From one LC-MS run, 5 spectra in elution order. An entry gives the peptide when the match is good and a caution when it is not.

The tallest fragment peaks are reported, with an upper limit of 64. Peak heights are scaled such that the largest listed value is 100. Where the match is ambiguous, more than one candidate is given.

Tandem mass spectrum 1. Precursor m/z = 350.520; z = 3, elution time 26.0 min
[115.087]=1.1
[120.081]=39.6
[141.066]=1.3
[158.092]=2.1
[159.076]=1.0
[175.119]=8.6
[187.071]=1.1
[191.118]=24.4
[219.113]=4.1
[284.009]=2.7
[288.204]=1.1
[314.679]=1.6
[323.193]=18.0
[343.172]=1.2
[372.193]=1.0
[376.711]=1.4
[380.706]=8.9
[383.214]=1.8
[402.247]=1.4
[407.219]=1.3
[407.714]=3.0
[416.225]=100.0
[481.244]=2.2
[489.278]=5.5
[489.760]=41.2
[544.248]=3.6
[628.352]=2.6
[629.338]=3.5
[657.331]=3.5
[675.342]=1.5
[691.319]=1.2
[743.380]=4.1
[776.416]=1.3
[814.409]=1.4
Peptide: AFADRSNLR
Estimated confidence: secure
Could also be: n/a
Fragment assignments:
| m/z | ion |
|---|---|
| 175.12 | y_1 |
| 288.20 | y_2 |
| 402.25 | y_3 |
| 489.28 | y_4 |
| 323.19 | y_5^2+ |
| 380.71 | y_6^2+ |
| 416.23 | y_7^2+ |
| 489.76 | y_8^2+ |
| 219.11 | b_2 |
| 158.09 | y_1-NH3 |
| 628.35 | y_5-NH3 |
| 314.68 | y_5-NH3^2+ |
| 743.38 | y_6-NH3 |
| 372.19 | y_6-NH3^2+ |
| 814.41 | y_7-NH3 |
| 407.22 | y_7-H2O^2+ |
| 407.71 | y_7-NH3^2+ |
| 481.24 | y_8-NH3^2+ |
| 544.25 | b_5-NH3 |
| 191.12 | a_2 |
| 159.08 | internal-AD-CO |
| 187.07 | internal-AD |
| 343.17 | internal-ADR |
| 120.08 | imm. F |

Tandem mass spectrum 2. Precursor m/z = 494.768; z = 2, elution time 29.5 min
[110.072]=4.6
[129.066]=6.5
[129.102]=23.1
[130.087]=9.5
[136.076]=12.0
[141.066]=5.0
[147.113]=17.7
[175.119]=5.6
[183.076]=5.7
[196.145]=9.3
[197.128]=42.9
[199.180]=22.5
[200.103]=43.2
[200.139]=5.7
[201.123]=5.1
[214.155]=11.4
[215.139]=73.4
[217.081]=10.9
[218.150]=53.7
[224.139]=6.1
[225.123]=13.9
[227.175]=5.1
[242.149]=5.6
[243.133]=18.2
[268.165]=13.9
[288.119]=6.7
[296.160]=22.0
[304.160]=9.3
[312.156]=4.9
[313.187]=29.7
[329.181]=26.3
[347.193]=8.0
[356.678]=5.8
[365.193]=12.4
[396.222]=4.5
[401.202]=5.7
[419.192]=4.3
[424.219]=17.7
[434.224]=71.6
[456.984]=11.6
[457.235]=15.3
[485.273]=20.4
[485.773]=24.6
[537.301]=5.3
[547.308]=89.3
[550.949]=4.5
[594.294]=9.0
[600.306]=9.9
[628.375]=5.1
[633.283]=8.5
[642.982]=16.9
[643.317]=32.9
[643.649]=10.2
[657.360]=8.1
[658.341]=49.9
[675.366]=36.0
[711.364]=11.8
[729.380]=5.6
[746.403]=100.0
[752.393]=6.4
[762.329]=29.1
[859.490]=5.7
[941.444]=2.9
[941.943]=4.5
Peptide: Q(+0.98)LAQLSEAK
Estimated confidence: favoured
Could also be: QLAQLSEAK as its M+1 isotope (outside chance)
The 1 Da shift has two readings: isotope or deamidation.
Fragment assignments under the best match:
| m/z | ion |
|---|---|
| 147.11 | y_1 |
| 218.15 | y_2 |
| 347.19 | y_3 |
| 434.22 | y_4 |
| 547.31 | y_5 |
| 675.37 | y_6 |
| 746.40 | y_7 |
| 859.49 | y_8 |
| 243.13 | b_2 |
| 129.10 | y_1-H2O |
| 130.09 | y_1-NH3 |
| 200.14 | y_2-H2O |
| 201.12 | y_2-NH3 |
| 329.18 | y_3-H2O |
| 657.36 | y_6-H2O |
| 658.34 | y_6-NH3 |
| 729.38 | y_7-NH3 |
| 365.19 | y_7-NH3^2+ |
| 225.12 | b_2-H2O |
| 296.16 | b_3-H2O |
| 424.22 | b_4-H2O |
| 537.30 | b_5-H2O |
| 215.14 | a_2 |
| 200.10 | internal-AQ |
| 214.16 | internal-QL-CO |
| 217.08 | internal-SE |
| 242.15 | internal-QL |
| 288.12 | internal-SEA |
| 313.19 | internal-LAQ |
| 401.20 | internal-LSEA |

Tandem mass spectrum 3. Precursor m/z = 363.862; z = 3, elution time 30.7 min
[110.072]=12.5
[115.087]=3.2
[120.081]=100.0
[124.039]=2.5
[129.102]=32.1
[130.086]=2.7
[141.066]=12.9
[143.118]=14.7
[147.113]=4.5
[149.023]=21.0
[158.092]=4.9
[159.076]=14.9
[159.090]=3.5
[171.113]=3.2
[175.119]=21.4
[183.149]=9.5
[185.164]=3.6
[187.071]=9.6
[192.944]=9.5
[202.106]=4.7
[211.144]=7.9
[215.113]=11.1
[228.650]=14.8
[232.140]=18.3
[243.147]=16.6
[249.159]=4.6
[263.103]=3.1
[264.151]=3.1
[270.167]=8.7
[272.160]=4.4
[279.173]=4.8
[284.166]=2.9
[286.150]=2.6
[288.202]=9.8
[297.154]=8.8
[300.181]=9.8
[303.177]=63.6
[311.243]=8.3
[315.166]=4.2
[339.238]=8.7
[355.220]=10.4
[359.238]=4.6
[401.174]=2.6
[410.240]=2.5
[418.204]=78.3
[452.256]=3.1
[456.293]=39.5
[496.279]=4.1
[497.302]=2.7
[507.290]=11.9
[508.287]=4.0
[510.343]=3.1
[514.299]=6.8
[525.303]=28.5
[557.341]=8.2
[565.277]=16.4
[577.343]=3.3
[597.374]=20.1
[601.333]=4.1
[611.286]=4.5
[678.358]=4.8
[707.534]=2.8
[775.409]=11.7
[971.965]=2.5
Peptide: GEKPLFDAGR
Estimated confidence: secure
Could also be: n/a
Fragment assignments:
| m/z | ion |
|---|---|
| 175.12 | y_1 |
| 232.14 | y_2 |
| 303.18 | y_3 |
| 418.20 | y_4 |
| 565.28 | y_5 |
| 678.36 | y_6 |
| 775.41 | y_7 |
| 452.26 | y_8^2+ |
| 187.07 | b_2 |
| 315.17 | b_3 |
| 525.30 | b_5 |
| 158.09 | y_1-NH3 |
| 215.11 | y_2-NH3 |
| 286.15 | y_3-NH3 |
| 401.17 | y_4-NH3 |
| 297.15 | b_3-H2O |
| 507.29 | b_5-H2O |
| 159.08 | a_2 |
| 183.15 | internal-PL-CO |
| 211.14 | internal-PL |
| 263.10 | internal-FD |
| 339.24 | internal-KPL |
| 120.08 | imm. F |

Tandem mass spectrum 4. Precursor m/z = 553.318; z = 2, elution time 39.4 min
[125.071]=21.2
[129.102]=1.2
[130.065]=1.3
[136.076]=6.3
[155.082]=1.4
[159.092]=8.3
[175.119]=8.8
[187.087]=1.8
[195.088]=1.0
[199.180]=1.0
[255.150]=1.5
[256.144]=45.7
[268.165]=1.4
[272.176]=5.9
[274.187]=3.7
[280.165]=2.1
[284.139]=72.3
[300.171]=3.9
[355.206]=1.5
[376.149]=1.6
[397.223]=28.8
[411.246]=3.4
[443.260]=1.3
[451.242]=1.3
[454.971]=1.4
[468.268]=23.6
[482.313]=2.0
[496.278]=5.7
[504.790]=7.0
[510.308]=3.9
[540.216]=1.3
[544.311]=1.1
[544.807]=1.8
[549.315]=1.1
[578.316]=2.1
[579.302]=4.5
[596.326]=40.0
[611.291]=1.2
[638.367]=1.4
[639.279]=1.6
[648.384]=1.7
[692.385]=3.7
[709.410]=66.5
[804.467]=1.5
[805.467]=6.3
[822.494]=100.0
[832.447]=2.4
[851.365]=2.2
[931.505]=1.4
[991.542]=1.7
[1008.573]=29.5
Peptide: PWLLQGHVR
Estimated confidence: secure
Could also be: n/a
Fragment assignments:
| m/z | ion |
|---|---|
| 175.12 | y_1 |
| 274.19 | y_2 |
| 411.25 | y_3 |
| 468.27 | y_4 |
| 596.33 | y_5 |
| 709.41 | y_6 |
| 355.21 | y_6^2+ |
| 822.49 | y_7 |
| 1008.57 | y_8 |
| 504.79 | y_8^2+ |
| 284.14 | b_2 |
| 397.22 | b_3 |
| 510.31 | b_4 |
| 638.37 | b_5 |
| 832.45 | b_7 |
| 451.24 | y_4-NH3 |
| 579.30 | y_5-NH3 |
| 692.39 | y_6-NH3 |
| 805.47 | y_7-NH3 |
| 991.54 | y_8-NH3 |
| 496.28 | y_8-NH3^2+ |
| 256.14 | a_2 |
| 482.31 | a_4 |
| 544.31 | precursor-H2O^2+ |
| 544.81 | precursor-NH3^2+ |
| 195.09 | internal-GH |
| 272.18 | internal-WL-CO |
| 300.17 | internal-WL |
| 159.09 | imm. W |

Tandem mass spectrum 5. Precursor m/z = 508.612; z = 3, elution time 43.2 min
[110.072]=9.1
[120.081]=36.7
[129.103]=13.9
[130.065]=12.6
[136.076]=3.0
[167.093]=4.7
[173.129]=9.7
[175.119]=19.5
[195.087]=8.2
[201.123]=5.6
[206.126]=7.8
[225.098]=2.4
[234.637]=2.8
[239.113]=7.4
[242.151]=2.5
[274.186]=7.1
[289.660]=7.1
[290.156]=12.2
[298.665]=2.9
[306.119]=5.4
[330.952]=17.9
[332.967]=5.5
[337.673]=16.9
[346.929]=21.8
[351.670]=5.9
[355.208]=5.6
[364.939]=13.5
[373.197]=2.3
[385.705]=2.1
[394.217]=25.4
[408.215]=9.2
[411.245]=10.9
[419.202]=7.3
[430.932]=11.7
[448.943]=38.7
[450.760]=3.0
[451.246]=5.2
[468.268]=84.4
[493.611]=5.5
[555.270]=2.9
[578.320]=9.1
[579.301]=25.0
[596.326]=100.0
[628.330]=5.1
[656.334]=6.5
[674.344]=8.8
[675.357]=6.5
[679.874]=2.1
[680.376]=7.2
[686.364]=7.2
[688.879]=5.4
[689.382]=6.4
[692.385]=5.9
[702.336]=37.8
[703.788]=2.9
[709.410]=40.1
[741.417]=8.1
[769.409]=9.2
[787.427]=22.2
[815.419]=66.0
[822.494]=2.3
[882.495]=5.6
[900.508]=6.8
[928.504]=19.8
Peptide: FSQN(+0.98)SHLIKHRR
Estimated confidence: uncertain
Could also be: FSQ(+0.98)NSHLIKHRR (outside chance)
The peaks do not settle the modification site.
Fragment assignments under the best match:
| m/z | ion |
|---|---|
| 175.12 | y_1 |
| 688.88 | y_11^2+ |
| 675.36 | b_11^2+ |
| 451.25 | y_3-NH3 |
| 679.87 | y_11-H2O^2+ |
| 680.38 | y_11-NH3^2+ |
| 110.07 | imm. H |
| 120.08 | imm. F |
| 689.38 | y_11^2+ isotope |

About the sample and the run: Sample origin: Homo sapiens. Proteins were proteolysed with trypsin. Fragmentation = HCD.